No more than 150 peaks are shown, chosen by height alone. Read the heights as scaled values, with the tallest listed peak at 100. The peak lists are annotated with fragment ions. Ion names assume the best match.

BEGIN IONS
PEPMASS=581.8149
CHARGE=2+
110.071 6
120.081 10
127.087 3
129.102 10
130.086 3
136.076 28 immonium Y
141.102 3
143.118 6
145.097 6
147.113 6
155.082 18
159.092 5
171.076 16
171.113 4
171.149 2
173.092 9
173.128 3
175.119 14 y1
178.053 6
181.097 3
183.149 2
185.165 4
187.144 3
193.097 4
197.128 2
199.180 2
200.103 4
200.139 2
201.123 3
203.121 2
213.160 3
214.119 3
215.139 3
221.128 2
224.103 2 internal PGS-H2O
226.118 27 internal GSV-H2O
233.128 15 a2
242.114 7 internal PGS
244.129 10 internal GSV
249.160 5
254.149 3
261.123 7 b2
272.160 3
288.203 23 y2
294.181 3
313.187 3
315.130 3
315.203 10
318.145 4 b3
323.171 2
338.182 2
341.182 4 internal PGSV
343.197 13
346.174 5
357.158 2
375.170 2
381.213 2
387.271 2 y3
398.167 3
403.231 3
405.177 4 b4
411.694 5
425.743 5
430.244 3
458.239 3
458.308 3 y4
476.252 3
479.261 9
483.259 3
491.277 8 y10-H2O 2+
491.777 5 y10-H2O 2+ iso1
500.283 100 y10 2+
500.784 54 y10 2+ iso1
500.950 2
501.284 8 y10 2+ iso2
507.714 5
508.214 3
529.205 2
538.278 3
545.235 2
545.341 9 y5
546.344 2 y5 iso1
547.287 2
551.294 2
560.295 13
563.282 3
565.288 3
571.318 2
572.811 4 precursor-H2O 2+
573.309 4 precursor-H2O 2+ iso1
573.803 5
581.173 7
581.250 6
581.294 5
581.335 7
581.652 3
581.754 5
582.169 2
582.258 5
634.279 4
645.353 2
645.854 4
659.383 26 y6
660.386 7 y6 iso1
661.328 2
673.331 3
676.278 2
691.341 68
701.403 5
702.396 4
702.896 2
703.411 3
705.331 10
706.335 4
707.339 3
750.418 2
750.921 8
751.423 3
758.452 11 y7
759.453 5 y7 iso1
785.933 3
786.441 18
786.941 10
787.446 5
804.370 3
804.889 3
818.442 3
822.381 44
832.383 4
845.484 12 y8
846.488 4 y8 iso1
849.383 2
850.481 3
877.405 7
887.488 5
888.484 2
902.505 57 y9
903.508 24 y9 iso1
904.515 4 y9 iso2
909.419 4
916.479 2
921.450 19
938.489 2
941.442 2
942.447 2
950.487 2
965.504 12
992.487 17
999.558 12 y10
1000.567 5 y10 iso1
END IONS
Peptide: YPGSVNSAVLR
Estimated probability: 99%
Chemical formula: C51H83N15O16
Precursor mass error: +0.9 ppm
Matched intensity: 44%
Protein's organism: Homo sapiens
Residues the ladder does not order: none

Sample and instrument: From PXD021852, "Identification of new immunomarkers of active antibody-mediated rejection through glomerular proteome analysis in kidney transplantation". The sample was prepared from Homo sapiens. Experimental condition: material: laser-microdissected glomeruli from FFPE kidney allograft biopsy. The digest was prepared with trypsin. Measurements were performed with Orbitrap Fusion Lumos as the instrument.